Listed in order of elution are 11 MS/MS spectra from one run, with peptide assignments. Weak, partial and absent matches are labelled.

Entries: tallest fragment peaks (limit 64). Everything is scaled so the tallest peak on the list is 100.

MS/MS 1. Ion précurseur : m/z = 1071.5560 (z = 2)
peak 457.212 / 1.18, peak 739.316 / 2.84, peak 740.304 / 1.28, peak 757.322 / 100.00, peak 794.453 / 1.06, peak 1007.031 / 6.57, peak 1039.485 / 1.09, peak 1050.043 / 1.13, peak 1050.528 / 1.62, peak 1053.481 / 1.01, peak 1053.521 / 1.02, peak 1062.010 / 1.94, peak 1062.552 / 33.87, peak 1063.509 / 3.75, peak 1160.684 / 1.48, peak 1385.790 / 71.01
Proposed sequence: EGGGRGAGDPGAPAVVPAPVSAPR (tentative)
Fragment assignments: y8 794.453, y12 1160.684, y15 1385.790, y23²⁺ 1007.031, b5 457.212, b9 757.322, b9-H2O 739.316, b9-NH3 740.304, parent-H2O²⁺ 1062.552

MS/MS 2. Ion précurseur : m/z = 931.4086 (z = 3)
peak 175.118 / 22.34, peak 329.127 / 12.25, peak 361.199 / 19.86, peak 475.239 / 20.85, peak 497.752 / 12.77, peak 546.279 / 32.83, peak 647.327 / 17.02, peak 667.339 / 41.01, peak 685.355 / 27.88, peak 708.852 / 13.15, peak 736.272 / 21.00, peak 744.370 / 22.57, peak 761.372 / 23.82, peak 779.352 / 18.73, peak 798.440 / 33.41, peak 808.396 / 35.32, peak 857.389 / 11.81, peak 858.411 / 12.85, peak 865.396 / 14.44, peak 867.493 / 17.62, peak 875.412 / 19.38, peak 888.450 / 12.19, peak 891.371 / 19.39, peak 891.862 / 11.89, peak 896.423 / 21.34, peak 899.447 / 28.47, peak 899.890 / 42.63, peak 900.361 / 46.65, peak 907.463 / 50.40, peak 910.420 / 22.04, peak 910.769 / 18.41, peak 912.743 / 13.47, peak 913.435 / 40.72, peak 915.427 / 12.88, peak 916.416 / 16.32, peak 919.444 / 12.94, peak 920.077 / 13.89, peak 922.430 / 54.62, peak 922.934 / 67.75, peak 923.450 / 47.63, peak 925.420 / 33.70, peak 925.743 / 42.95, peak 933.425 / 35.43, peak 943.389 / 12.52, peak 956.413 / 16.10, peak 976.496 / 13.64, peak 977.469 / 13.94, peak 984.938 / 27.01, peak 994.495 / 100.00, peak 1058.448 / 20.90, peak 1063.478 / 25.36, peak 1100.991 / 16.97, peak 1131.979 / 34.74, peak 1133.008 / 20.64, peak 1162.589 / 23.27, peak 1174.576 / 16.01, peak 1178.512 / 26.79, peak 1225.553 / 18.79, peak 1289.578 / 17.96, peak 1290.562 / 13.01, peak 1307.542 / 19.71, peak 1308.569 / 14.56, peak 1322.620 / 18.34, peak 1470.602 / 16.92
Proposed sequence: RTVYSSNVSPAC(cam)YEDMGNNTANWR (confident)
Precursor error: -1.4 ppm; Bond coverage: 15 of 23
Fragment assignments: y1 175.118, y2 361.199, y3 475.239, y4 546.279, y5 647.327, y6 761.372, y7 875.412, y9 1063.478, y10 1178.512, y11 1307.542, y12 1470.602, y16²⁺ 943.389, b7 808.396, b8 907.463, b9 994.495, b9²⁺ 497.752, b11 1162.589, b12 1322.620, b9-H2O 976.496, b9-NH3 977.469, parent-H2O³⁺ 925.420, parent-NH3³⁺ 925.743, int(PAC(cam)) 329.127

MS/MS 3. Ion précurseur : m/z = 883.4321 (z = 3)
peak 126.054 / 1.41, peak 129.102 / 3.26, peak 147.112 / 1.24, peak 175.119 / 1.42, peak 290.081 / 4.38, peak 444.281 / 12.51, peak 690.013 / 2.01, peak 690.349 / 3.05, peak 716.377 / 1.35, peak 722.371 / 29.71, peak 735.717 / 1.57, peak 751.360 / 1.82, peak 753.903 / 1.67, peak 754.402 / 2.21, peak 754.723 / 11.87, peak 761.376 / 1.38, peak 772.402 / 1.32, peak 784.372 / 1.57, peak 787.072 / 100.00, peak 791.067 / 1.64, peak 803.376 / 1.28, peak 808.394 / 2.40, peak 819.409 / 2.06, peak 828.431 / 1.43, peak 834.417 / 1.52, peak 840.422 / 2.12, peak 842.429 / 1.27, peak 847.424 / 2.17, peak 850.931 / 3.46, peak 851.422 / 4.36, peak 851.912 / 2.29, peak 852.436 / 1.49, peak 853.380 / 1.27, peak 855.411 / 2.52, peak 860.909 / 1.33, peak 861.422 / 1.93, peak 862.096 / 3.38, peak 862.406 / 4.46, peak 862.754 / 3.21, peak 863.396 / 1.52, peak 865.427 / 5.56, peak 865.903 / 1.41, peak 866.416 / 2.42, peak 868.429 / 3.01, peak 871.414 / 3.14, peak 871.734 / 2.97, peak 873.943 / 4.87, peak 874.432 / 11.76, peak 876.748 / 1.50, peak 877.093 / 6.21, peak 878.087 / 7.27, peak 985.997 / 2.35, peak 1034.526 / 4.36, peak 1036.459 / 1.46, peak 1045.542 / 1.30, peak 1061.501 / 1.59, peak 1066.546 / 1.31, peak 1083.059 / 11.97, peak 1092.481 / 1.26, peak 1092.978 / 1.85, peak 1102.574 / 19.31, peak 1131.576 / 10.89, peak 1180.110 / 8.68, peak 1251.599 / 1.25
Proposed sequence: EC(cam)PPPPPETPALGC(cam)LAAC(cam)GRTIQR (fairly confident)
Precursor error: +2.9 ppm; Bond coverage: 7 of 23
Fragment assignments: y1 175.119, y18²⁺ 985.997, y19²⁺ 1034.526, y20²⁺ 1083.059, y21²⁺ 1131.576, y21³⁺ 754.723, y22²⁺ 1180.110, y22³⁺ 787.072, y23³⁺ 840.422, b2 290.081, y23-NH3²⁺ 1251.599

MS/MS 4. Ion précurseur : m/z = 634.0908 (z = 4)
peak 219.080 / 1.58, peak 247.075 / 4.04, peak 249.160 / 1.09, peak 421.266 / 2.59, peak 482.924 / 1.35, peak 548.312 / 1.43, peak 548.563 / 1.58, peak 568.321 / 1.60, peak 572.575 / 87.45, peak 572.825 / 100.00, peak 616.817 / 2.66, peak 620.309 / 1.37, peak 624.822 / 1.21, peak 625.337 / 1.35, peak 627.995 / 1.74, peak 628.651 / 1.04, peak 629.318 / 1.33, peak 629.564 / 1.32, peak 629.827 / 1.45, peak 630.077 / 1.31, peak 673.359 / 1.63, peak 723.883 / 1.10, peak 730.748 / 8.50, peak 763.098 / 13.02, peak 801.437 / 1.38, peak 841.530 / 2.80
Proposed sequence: MDPPAEKPGEAGGLQITPQLLKSR (tentative)
Fragment assignments: y7 841.530, y7²⁺ 421.266, y21³⁺ 730.748, y21⁴⁺ 548.312, y22³⁺ 763.098, y22⁴⁺ 572.575, y23³⁺ 801.437, b2 247.075, a2 219.080, y21⁴⁺+i 548.563, y22⁴⁺+i 572.825

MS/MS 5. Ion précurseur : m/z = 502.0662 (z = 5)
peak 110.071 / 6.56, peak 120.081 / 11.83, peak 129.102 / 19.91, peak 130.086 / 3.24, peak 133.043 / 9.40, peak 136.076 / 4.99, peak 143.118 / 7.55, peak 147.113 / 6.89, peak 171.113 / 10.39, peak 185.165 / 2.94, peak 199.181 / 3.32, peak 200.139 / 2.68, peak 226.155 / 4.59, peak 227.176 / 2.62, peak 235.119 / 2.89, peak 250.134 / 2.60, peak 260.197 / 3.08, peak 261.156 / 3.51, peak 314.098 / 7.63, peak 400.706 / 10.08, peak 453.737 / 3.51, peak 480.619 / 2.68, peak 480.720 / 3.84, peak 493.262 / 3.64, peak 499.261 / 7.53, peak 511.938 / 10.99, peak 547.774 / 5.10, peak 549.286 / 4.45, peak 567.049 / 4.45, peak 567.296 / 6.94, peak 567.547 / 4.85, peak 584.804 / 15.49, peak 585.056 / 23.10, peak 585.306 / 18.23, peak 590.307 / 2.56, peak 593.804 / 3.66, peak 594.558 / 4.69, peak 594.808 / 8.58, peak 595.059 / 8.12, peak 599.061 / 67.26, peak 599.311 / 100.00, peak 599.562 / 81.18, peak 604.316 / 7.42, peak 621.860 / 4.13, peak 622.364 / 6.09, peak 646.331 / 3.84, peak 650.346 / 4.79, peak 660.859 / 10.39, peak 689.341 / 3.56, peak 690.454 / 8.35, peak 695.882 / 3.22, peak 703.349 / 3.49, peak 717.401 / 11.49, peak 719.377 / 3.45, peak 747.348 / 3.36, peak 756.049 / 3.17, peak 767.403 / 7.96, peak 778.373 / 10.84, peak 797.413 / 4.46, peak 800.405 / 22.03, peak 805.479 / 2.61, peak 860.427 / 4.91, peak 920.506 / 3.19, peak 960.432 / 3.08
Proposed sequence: LGAAKC(cam)TSALPHLLIC(cam)PGFHTNK (confident)
Precursor error: -1.5 ppm; Bond coverage: 14 of 22
Fragment assignments: y1 147.113, y2 261.156, y4 499.261, y4²⁺ 250.134, y5 646.331, y6 703.349, y6³⁺ 235.119, y7 800.405, y7²⁺ 400.706, y8 960.432, y8²⁺ 480.720, y10²⁺ 593.804, y11²⁺ 650.346, y13²⁺ 767.403, y13³⁺ 511.938, y18³⁺ 689.341, b2 171.113, b9 860.427, b12²⁺ 604.316, b13²⁺ 660.859, b14²⁺ 717.401, y1-H2O 129.102, y1-NH3 130.086, y10-H2O²⁺ 584.804, a2 143.118, H immonium 110.071, F immonium 120.081, C(cam) immonium 133.043, y10-H2O²⁺+i 585.306

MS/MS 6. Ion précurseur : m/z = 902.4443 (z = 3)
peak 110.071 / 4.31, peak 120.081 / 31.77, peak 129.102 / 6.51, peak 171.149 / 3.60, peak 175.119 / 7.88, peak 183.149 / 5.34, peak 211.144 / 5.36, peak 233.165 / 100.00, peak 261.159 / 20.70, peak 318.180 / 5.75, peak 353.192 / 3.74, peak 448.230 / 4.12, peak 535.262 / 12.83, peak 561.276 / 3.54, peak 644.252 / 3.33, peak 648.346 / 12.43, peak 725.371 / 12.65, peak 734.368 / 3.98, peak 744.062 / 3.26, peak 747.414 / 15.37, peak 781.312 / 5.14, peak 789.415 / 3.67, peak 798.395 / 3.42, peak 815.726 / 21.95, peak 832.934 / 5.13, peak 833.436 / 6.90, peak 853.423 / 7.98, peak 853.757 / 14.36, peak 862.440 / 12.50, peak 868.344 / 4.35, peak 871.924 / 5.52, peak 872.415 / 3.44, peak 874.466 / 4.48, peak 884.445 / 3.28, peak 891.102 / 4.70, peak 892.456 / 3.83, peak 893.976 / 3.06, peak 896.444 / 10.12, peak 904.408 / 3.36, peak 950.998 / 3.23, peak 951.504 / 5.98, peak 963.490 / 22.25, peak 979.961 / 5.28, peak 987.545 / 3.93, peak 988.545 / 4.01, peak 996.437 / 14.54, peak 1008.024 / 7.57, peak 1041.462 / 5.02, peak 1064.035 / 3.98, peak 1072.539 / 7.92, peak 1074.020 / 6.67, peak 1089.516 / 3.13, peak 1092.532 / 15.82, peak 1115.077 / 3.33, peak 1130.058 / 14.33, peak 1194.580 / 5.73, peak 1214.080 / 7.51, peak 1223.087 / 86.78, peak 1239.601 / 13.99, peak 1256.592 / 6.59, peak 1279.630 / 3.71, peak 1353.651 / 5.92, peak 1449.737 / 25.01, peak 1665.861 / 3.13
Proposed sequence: FIGEDENVHSKPLFETDVLSSWR (confident)
Precursor error: -0.8 ppm; Bond coverage: 21 of 22
Fragment assignments: y1 175.119, y3 448.230, y4 535.262, y5 648.346, y6 747.414, y7 862.440, y8 963.490, y9 1092.532, y10 1239.601, y12 1449.737, y12²⁺ 725.371, y13²⁺ 789.415, y14²⁺ 832.934, y16²⁺ 950.998, y17²⁺ 1008.024, y18²⁺ 1072.539, y19²⁺ 1130.058, y20²⁺ 1194.580, y21²⁺ 1223.087, y21³⁺ 815.726, y22²⁺ 1279.630, y22³⁺ 853.423, b2 261.159, b3 318.180, b8 904.408, b9 1041.462, b11 1256.592, b12 1353.651, b15²⁺ 871.924, b17²⁺ 979.961, y15-H2O²⁺ 892.456, y18-NH3²⁺ 1064.035, y21-H2O²⁺ 1214.080, b14-H2O²⁺ 798.395, a2 233.165, parent-H2O³⁺ 896.444, int(PL-CO) 183.149, int(PL) 211.144, int(HSK) 353.192, H immonium 110.071, F immonium 120.081, y14²⁺+i 833.436, y22³⁺+i 853.757, y16²⁺+i 951.504

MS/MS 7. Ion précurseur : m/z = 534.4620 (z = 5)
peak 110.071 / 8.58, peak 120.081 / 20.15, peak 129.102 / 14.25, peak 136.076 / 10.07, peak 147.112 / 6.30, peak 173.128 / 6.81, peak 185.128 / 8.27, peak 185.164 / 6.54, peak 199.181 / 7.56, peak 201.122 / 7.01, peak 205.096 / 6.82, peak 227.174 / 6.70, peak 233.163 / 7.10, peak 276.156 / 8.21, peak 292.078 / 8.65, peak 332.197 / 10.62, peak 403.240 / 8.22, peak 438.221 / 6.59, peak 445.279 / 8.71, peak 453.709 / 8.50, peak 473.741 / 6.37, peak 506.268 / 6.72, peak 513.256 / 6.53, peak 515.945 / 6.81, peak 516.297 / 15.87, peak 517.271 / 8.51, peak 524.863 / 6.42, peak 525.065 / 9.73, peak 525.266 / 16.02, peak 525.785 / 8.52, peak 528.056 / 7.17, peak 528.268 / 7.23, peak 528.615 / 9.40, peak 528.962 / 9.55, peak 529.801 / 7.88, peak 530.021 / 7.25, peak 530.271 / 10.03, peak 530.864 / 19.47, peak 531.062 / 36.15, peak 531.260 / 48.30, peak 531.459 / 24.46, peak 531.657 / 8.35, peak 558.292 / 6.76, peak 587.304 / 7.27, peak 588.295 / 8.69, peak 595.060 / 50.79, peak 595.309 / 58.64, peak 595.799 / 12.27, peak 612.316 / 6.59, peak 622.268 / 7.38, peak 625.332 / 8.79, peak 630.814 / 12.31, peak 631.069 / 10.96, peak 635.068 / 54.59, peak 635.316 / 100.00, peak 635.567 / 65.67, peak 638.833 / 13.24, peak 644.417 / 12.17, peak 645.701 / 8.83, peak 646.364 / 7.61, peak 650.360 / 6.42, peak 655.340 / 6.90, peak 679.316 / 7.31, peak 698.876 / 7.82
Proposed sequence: MC(cam)GPFLKDILHLAEHQGTQSEEK (fairly confident)
Precursor error: -1.8 ppm; Bond coverage: 6 of 22
Fragment assignments: y1 147.112, y2 276.156, y8²⁺ 453.709, b2 292.078, b10²⁺ 588.295, b11³⁺ 438.221, y1-H2O 129.102, parent-H2O⁵⁺ 530.864, parent-NH3⁵⁺ 531.062, H immonium 110.071, F immonium 120.081, parent-NH3⁵⁺+i 531.260, parent-NH3⁵⁺+2i 531.459, parent-NH3⁵⁺+3i 531.657

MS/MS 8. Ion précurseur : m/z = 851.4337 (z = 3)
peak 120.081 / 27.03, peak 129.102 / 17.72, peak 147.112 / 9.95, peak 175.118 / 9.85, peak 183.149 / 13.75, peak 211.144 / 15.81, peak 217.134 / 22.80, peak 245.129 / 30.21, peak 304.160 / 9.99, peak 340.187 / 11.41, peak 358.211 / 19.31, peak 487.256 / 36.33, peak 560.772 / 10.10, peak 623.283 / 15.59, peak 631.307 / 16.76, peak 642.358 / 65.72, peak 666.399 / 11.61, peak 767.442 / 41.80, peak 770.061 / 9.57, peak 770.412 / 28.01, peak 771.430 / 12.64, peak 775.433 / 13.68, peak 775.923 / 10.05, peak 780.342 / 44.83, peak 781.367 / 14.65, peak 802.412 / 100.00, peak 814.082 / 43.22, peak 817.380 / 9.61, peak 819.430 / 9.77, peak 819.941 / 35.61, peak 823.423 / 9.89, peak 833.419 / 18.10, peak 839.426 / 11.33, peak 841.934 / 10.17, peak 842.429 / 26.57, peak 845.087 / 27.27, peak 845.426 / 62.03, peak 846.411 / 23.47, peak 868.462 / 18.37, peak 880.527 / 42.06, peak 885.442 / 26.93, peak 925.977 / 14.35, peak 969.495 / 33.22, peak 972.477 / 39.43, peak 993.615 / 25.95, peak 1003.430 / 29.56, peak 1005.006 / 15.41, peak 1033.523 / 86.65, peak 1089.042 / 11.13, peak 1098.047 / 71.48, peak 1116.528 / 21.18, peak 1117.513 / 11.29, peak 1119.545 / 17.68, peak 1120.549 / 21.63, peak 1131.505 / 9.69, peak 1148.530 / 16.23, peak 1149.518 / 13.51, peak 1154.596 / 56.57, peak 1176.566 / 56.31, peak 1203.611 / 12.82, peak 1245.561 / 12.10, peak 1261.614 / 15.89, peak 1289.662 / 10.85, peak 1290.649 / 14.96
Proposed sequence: FPLEGASDADIEENALLTYRLSK (fairly confident)
Precursor error: -0.5 ppm; Bond coverage: 16 of 22
Fragment assignments: y1 147.112, y5 666.399, y6 767.442, y7 880.527, y8 993.615, y13²⁺ 775.433, y15²⁺ 868.462, y16²⁺ 925.977, y17²⁺ 969.495, y18²⁺ 1005.006, y19²⁺ 1033.523, y20²⁺ 1098.047, y21²⁺ 1154.596, y21³⁺ 770.061, y22³⁺ 802.412, b2 245.129, b3 358.211, b4 487.256, b8 817.380, b10 1003.430, b11 1116.528, b12 1245.561, b22²⁺ 1203.611, y1-H2O 129.102, y20-H2O²⁺ 1089.042, a2 217.134, parent-H2O³⁺ 845.426, int(PL-CO) 183.149, int(PL) 211.144, int(PLE) 340.187, F immonium 120.081

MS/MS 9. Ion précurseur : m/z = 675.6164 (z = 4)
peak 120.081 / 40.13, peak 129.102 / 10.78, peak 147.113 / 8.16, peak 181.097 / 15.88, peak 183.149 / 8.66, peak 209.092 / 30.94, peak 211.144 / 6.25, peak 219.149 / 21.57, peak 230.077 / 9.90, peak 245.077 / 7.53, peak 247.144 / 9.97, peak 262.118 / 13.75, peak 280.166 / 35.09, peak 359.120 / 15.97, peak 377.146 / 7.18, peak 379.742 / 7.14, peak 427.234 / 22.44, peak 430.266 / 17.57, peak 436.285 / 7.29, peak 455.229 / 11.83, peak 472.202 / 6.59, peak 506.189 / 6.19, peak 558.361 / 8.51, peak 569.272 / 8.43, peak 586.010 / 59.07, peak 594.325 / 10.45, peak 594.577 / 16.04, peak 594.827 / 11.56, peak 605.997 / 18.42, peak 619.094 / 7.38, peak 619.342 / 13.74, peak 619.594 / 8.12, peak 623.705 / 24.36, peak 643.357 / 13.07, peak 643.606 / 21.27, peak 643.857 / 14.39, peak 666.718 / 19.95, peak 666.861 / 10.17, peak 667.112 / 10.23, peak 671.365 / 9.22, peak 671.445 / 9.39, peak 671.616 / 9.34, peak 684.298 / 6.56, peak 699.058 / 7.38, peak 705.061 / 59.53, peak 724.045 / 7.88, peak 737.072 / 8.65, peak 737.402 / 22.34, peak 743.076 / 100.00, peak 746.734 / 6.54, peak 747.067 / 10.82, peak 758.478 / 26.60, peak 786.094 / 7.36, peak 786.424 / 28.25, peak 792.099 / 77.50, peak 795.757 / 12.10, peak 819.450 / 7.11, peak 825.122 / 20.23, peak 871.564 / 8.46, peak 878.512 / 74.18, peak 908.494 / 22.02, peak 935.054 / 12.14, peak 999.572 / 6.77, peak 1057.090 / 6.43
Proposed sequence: EPVFNDELPSRILC(cam)GTLSIKPSVK (confident)
Precursor error: +0.0 ppm; Bond coverage: 14 of 23
Fragment assignments: y1 147.113, y4 430.266, y5 558.361, y6 671.445, y7 758.478, y7²⁺ 379.742, y8 871.564, y8²⁺ 436.285, y16²⁺ 878.512, y16³⁺ 586.010, y17²⁺ 935.054, y17³⁺ 623.705, y18²⁺ 999.572, y18³⁺ 666.718, y19²⁺ 1057.090, y19³⁺ 705.061, y20³⁺ 743.076, y21³⁺ 792.099, y21⁴⁺ 594.325, y22³⁺ 825.122, y22⁴⁺ 619.094, y23⁴⁺ 643.357, y1-H2O 129.102, b2-H2O 209.092, b4-H2O 455.229, b5-H2O 569.272, b6-H2O 684.298, parent-NH3⁴⁺ 671.365, int(LP-CO) 183.149, int(LP) 211.144, int(VF-CO) 219.149, int(ND) 230.077, int(DE) 245.077, int(VF) 247.144, int(FN) 262.118, int(NDE) 359.120, int(FND) 377.146, int(NDEL) 472.202, int(FNDE) 506.189, F immonium 120.081, y21⁴⁺+i 594.577, y21⁴⁺+2i 594.827, y22⁴⁺+i 619.342, y22⁴⁺+2i 619.594, y23⁴⁺+i 643.606, y23⁴⁺+2i 643.857, parent-NH3⁴⁺+i 671.616

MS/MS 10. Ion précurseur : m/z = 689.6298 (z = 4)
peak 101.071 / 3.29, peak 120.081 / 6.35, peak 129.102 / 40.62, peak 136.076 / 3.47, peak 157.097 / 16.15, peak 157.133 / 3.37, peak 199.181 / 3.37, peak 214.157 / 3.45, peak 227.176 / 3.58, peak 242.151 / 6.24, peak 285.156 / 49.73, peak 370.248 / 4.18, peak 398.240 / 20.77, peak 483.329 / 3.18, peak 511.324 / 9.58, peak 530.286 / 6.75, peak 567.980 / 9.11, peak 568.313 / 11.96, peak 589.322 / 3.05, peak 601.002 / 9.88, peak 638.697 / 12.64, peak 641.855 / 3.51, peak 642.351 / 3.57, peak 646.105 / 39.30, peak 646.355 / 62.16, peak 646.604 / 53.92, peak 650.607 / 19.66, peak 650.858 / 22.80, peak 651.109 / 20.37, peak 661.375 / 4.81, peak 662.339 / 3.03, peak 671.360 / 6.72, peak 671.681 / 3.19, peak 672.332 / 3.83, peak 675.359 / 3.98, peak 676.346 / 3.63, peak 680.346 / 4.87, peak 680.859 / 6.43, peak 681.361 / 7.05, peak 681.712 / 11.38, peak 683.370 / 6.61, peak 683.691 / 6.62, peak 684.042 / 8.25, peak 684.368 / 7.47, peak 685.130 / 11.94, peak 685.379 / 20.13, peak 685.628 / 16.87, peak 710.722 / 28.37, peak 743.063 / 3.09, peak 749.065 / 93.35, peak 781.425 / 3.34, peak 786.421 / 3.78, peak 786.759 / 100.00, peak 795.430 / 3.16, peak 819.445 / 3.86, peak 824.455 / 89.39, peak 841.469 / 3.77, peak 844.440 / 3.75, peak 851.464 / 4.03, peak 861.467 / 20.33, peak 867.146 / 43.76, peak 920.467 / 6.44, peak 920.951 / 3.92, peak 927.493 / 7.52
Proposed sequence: GVQLLDSELVLPDC(cam)LRPRSFTALR (fairly confident)
Precursor error: +1.8 ppm; Bond coverage: 10 of 23
Fragment assignments: y13³⁺ 530.286, y14²⁺ 851.464, y14³⁺ 567.980, y15³⁺ 601.002, y16³⁺ 638.697, y17³⁺ 681.712, y18³⁺ 710.722, y19³⁺ 749.065, y20³⁺ 786.759, y21³⁺ 824.455, y22³⁺ 867.146, y22⁴⁺ 650.607, b2 157.097, b3 285.156, b4 398.240, b5 511.324, a2 129.102, a4 370.248, a5 483.329, parent-H2O⁴⁺ 685.130, parent-NH3⁴⁺ 685.379, int(LL-CO) 199.181, int(QL-CO) 214.157, int(LL) 227.176, int(QL) 242.151, Q immonium 101.071, F immonium 120.081, y14³⁺+i 568.313, y22⁴⁺+i 650.858, y22⁴⁺+2i 651.109, parent-NH3⁴⁺+i 685.628

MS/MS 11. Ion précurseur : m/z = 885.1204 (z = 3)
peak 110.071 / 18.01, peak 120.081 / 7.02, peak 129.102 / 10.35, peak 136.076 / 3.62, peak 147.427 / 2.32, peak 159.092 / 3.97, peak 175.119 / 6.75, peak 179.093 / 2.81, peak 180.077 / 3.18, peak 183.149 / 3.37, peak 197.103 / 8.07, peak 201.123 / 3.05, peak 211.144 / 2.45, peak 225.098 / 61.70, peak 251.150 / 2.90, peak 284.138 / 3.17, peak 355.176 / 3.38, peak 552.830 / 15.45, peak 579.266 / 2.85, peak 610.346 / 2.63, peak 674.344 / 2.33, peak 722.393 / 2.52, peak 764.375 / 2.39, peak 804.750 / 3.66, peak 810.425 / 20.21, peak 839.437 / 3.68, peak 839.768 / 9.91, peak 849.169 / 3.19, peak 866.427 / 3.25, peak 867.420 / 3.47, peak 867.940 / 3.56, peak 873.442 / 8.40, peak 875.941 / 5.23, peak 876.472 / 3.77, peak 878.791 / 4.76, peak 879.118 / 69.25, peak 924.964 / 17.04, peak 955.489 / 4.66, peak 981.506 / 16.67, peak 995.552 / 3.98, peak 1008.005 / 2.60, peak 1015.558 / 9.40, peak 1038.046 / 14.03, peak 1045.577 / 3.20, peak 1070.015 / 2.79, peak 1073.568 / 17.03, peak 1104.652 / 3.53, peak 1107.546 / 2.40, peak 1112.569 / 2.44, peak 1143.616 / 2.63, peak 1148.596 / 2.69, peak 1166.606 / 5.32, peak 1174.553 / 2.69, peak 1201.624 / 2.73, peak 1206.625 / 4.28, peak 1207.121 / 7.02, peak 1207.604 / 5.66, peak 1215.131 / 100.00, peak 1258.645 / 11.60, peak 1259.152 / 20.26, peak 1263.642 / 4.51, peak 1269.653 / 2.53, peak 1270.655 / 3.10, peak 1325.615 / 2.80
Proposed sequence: HSPWALLNNSNAEDSFLRELAIR (confident)
Precursor error: -0.6 ppm; Bond coverage: 11 of 22
Fragment assignments: y1 175.119, y9 1104.652, y9²⁺ 552.830, y10²⁺ 610.346, y15²⁺ 867.940, y16²⁺ 924.964, y17²⁺ 981.506, y18²⁺ 1038.046, y19²⁺ 1073.568, y20²⁺ 1166.606, y21²⁺ 1215.131, y21³⁺ 810.425, y22²⁺ 1258.645, y22³⁺ 839.437, b2 225.098, b5 579.266, y21-NH3²⁺ 1206.625, b6-H2O 674.344, a2 197.103, parent-H2O³⁺ 879.118, int(PW) 284.138, int(PWA) 355.176, H immonium 110.071, F immonium 120.081, W immonium 159.092, y22³⁺+i 839.768, y21-NH3²⁺+i 1207.121, y22²⁺+i 1259.152

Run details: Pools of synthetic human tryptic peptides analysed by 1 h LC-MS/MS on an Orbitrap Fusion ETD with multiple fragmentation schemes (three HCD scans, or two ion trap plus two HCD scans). Recorded for this sample: run type: standard. Fragment ions were generated by HCD. Source: synthetic peptides.